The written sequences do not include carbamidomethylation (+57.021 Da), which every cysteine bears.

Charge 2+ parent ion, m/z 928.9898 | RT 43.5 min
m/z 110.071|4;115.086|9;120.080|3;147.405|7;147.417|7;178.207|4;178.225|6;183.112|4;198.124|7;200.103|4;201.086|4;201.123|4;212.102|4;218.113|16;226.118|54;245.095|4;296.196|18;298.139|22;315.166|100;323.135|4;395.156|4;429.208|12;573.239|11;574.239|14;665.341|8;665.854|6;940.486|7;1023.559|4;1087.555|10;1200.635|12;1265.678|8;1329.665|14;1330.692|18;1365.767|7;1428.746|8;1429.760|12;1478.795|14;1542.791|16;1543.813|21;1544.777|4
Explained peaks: y2 at 218.113; y3 at 315.166; y4 at 429.208; b2 at 201.123; b8 at 940.486; b9 at 1087.555; b10 at 1200.635; b11 at 1329.665; b11 2+ at 665.341; b12 at 1428.746; b13 at 1542.791; y2-H2O at 200.103; y2-NH3 at 201.086; y3-NH3 at 298.139; b2-H2O at 183.112; b3-H2O at 296.196; b9-CH4SO at 1023.559; b11-CH4SO at 1265.678; b13-CH4SO at 1478.795; int PQ-CO at 198.124; int NP at 212.102; int PQ at 226.118; imm. H at 110.071; imm. F at 120.080; b11 2+ M+1 at 665.854; b12 M+1 at 1429.760; b13 M+1 at 1543.813
Proposed sequence: VTLIQM(ox)THFLEVNPQA
Assignment confidence: 90%
Close rivals: none in contention
Theoretical neutral mass: 1855.9502 Da
Cleavages seen: 8 of 15
Measured neutral mass: 1855.965 Da
Residues the ladder does not order: V1-T2, L3-H8, Q15-A16

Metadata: The sample: run type: standard; material: synthetic tryptic peptide pool. Acquired on Orbitrap Fusion ETD with HCD. Sample: chemically synthesised peptides.